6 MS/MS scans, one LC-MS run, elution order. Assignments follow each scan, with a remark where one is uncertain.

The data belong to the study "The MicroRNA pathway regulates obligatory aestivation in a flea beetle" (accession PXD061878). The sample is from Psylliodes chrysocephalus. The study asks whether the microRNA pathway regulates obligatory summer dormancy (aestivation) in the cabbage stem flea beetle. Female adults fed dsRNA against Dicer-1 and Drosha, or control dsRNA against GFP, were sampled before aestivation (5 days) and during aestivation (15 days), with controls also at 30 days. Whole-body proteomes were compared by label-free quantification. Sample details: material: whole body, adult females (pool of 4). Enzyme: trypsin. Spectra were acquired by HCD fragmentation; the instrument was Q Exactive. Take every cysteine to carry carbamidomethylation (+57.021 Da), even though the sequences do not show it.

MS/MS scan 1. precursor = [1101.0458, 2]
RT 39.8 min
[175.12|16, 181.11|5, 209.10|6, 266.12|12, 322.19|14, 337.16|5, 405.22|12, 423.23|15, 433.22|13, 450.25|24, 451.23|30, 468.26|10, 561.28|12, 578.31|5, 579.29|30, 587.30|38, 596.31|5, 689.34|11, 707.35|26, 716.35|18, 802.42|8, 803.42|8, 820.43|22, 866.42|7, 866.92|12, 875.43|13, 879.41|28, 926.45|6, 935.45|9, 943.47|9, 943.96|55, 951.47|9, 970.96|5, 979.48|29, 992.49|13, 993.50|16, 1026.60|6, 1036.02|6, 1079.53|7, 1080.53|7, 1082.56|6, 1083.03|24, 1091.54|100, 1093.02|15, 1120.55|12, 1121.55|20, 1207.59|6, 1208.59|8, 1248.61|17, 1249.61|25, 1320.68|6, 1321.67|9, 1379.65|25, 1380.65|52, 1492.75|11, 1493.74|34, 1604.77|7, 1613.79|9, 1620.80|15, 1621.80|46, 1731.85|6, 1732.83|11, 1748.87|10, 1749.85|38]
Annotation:
* 175.12 = y1 +R
* 322.19 = y2 +F
* 450.25 = y3 +Q
* 587.30 = y4 +H
* 716.35 = y5 +E
* 879.41 = y6 +Y
* 992.49 = y7 +I
* 1120.55 = y8 +Q
* 1248.61 = y9 +Q
* 1379.65 = y10 +M
* 1492.75 = y11 +I
* 1620.80 = y12 +Q
* 1748.87 = y13 +Q
* 943.47 = y14²⁺ +H
* 451.23 = b4
* 579.29 = b5 +Q
* 707.35 = b6 +Q
* 820.43 = b7 +I
* 951.47 = b8 +M
* 1079.53 = b9 +Q
* 1207.59 = b10 +Q
* 1320.68 = b11 +I
* 1749.85 = b14 +YEH
* 875.43 = b14²⁺
* 433.22 = b4-H2O
* 561.28 = b5-H2O
* 689.34 = b6-H2O
* 802.42 = b7-H2O
* 1732.83 = b14-NH3
* 866.42 = b14-H2O²⁺
* 423.23 = a4
* 1091.54 = precursor-NH3²⁺
* 181.11 = int. AH-CO
* 209.10 = int. AH
* 266.12 = int. HQ
* 337.16 = int. AHQ
* 803.42 = b7-H2O M+1
* 866.92 = b14-H2O²⁺ M+1
* 993.50 = y7 M+1
* 1080.53 = b9 M+1
* 1121.55 = y8 M+1
* 1208.59 = b10 M+1
* 1249.61 = y9 M+1
* 1321.67 = b11 M+1
* 1380.65 = y10 M+1
* 1621.80 = y12 M+1
Top candidate: ELAHQQIMQQIYEHQFR at M+2, 99%
PTMs: none
Calculated monoisotopic mass: 2198.0691 Da
Share of listed intensity explained: 77%
Bonds covered: 14 of 16
Protein match: Uncharacterized protein (PSYICH_LOCUS2143, A0A9P0CI49)

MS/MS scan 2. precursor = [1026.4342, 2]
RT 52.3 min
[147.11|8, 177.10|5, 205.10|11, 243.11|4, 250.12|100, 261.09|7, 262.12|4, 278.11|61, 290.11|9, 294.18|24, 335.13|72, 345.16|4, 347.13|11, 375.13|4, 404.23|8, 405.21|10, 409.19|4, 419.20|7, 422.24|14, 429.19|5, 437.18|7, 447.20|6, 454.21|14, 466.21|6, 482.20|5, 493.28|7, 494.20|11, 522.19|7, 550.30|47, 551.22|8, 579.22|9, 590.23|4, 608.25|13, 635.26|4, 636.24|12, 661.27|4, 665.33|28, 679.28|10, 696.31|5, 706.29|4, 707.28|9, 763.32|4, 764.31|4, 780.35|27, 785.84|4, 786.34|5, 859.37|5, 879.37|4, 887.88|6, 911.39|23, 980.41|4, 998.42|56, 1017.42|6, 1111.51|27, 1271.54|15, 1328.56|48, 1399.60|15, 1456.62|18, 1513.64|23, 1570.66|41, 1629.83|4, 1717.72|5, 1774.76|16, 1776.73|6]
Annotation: no ion series assigned
Top candidate: no peptide assigned

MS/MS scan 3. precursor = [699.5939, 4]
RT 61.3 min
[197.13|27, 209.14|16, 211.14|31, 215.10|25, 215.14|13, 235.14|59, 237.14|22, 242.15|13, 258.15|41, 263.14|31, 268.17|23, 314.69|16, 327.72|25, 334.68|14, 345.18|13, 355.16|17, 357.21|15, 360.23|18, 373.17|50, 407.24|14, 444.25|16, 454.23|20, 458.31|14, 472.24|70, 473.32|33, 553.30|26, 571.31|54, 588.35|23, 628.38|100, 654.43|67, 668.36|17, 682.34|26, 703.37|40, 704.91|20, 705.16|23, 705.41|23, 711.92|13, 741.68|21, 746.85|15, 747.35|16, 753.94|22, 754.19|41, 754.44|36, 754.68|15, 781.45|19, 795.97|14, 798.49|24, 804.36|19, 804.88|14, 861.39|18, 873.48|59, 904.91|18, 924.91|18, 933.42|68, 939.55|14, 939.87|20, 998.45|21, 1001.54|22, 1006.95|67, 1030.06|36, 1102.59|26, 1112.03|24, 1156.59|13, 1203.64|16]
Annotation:
* 360.23 = y3 +GKR
* 473.32 = y4 +L
* 588.35 = y5 +D
* 703.37 = y6 +D
* 873.48 = y8 +GL
* 1001.54 = y9 +Q
* 1102.59 = y10 +T
* 1203.64 = y11 +T
* 682.34 = y12²⁺ +C
* 746.85 = y13²⁺ +E
* 804.36 = y14²⁺ +D
* 861.39 = y15²⁺ +N
* 904.91 = y16²⁺ +S
* 933.42 = y17²⁺ +G
* 1006.95 = y18²⁺ +F
* 1112.03 = y20²⁺ +PL
* 741.68 = y20³⁺
* 215.10 = b2 +VD
* 373.17 = b4 +TG
* 472.24 = b5 +V
* 571.31 = b6 +V
* 668.36 = b7 +P
* 781.45 = b8 +L
* 924.91 = y17-NH3²⁺
* 998.45 = y18-NH3²⁺
* 355.16 = b4-H2O
* 454.23 = b5-H2O
* 553.30 = b6-H2O
* 345.18 = a4
* 444.25 = a5
* 197.13 = int. VP
* 211.14 = int. PL
* 258.15 = int. TGV
* 357.21 = int. TGVV
* 747.35 = y13²⁺ M+1
Top candidate: VDTGVVPLFGSNDECTTQGLDDLGKR at M+2, 99%
PTMs: only the fixed ones
Calculated monoisotopic mass: 2792.3287 Da
Share of listed intensity explained: 57%
Bonds covered: 20 of 25
Protein match: Fructose-bisphosphate aldolase (PSYICH_LOCUS3347, A0A9P0G9X2)

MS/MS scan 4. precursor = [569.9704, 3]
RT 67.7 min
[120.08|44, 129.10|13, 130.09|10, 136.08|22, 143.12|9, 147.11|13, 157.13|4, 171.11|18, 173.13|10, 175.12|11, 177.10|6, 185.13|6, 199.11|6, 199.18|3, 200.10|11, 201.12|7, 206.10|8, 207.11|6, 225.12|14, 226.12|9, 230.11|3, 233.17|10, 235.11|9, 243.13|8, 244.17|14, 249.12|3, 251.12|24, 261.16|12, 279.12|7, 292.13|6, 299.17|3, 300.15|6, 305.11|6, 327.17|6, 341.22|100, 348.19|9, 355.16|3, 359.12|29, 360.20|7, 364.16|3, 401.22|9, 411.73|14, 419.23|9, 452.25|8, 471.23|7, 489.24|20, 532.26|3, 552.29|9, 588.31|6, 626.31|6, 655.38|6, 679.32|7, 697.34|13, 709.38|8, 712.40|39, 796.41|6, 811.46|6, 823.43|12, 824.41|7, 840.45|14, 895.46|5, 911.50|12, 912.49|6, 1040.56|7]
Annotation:
* 147.11 = y1 +K
* 244.17 = y2 +P
* 341.22 = y3 +P
* 171.11 = y3²⁺
* 655.38 = y6 +SVQ
* 712.40 = y7 +G
* 840.45 = y8 +Q
* 911.50 = y9 +A
* 279.12 = b2 +MF
* 626.31 = b5 +SFL
* 697.34 = b6 +A
* 796.41 = b7 +V
* 129.10 = y1-H2O
* 130.09 = y1-NH3
* 452.25 = y4-NH3
* 348.19 = y7-NH3²⁺
* 823.43 = y8-NH3
* 411.73 = y8-H2O²⁺
* 679.32 = b6-H2O
* 251.12 = a2
* 157.13 = int. LA-CO
* 185.13 = int. LA
* 200.10 = int. AQ
* 207.11 = int. FS-CO
* 226.12 = int. QP
* 233.17 = int. FL-CO
* 235.11 = int. FS
* 261.16 = int. FL
* 299.17 = int. VAQ
* 419.23 = int. SFLA
* 120.08 = Imm-F
Top candidate: MFSFLAVAQGSVQPPK at M+1, 99%
PTMs: none
Calculated monoisotopic mass: 1705.8862 Da
Share of listed intensity explained: 63%
Bonds covered: 10 of 15
Protein match: Cytosol aminopeptidase (PSYICH_LOCUS6990, A0A9P0CPN5)

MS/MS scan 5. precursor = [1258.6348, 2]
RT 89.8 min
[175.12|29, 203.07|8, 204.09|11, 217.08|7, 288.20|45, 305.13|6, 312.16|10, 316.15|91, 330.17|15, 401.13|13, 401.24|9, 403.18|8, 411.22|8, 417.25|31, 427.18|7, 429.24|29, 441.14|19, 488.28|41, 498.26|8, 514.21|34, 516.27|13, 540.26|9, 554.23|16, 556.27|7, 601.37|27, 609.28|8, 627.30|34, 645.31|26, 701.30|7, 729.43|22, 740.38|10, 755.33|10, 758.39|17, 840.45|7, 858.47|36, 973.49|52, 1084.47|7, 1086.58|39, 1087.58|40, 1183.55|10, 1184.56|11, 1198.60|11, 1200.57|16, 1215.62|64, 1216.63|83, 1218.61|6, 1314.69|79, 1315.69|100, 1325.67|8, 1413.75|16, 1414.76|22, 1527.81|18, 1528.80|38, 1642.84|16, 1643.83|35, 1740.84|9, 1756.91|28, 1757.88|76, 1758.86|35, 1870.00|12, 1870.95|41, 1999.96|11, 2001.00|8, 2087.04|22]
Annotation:
* 175.12 = y1 +R
* 288.20 = y2 +L
* 417.25 = y3 +E
* 488.28 = y4 +A
* 601.37 = y5 +L
* 729.43 = y6 +Q
* 858.47 = y7 +E
* 973.49 = y8 +D
* 1086.58 = y9 +L
* 1215.62 = y10 +E
* 1314.69 = y11 +V
* 1413.75 = y12 +V
* 1527.81 = y13 +N
* 1642.84 = y14 +D
* 203.07 = b2 +SD
* 316.15 = b3 +L
* 429.24 = b4 +L
* 645.31 = b6 +SE
* 758.39 = b7 +L
* 1200.57 = b11
* 840.45 = y7-H2O
* 1198.60 = y10-NH3
* 411.22 = b4-H2O
* 498.26 = b5-H2O
* 627.30 = b6-H2O
* 740.38 = b7-H2O
* 1084.47 = b10-NH3
* 1183.55 = b11-NH3
* 401.24 = a4
* 217.08 = int. SE
* 312.16 = int. LSE-H2O
* 330.17 = int. LSE
* 1087.58 = y9 M+1
* 1184.56 = b11-NH3 M+1
* 1216.63 = y10 M+1
* 1315.69 = y11 M+1
* 1414.76 = y12 M+1
* 1528.80 = y13 M+1
Top candidate: SDLLSELNDNVVELDEQLAELR at M+2, 45% or SDLLSELNDN(deam)VVELDEQLAELR at M+1, 35% or SDLLSELN(deam)DNVVELDEQLAELR at M+1, 20%
Protein match: Uncharacterized protein (PSYICH_LOCUS1937, A0A9P0CLC3)

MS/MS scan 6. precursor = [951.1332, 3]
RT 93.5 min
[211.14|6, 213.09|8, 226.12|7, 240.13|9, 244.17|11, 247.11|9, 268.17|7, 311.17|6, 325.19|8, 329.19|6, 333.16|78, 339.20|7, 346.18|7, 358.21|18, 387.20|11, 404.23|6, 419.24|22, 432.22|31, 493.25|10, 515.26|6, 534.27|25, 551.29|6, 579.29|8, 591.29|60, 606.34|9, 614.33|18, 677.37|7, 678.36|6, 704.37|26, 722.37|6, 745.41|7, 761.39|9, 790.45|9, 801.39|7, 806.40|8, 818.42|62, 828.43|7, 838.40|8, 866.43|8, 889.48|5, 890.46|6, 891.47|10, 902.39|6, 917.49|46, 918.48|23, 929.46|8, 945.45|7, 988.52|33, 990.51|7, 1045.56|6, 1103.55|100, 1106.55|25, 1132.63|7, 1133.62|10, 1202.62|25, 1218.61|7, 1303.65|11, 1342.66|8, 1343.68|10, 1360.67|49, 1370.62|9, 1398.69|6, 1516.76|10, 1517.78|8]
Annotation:
* 419.24 = y3 +MLR
* 534.27 = y4 +D
* 591.29 = y5 +G
* 704.37 = y6 +L
* 818.42 = y7 +N
* 917.49 = y8 +V
* 988.52 = y9 +A
* 1103.55 = y10 +D
* 1202.62 = y11 +V
* 1516.76 = y15
* 333.16 = b3 +ANF
* 432.22 = b4 +V
* 579.29 = b5 +F
* 801.39 = y7-NH3
* 1342.66 = y13-H2O
* 945.45 = y18-H2O²⁺
* 761.39 = b7-H2O
* 404.23 = a4
* 551.29 = a5
Top candidate: ANFVFSIYDFEGVGTVDAVNLGDMLR at M+2, 99%
PTMs: none
Calculated monoisotopic mass: 2848.3742 Da
Share of listed intensity explained: 56%
Bonds covered: 13 of 25
Protein match: Myosin light chain alkali (PSYICH_LOCUS12988, A0A9P0GK47)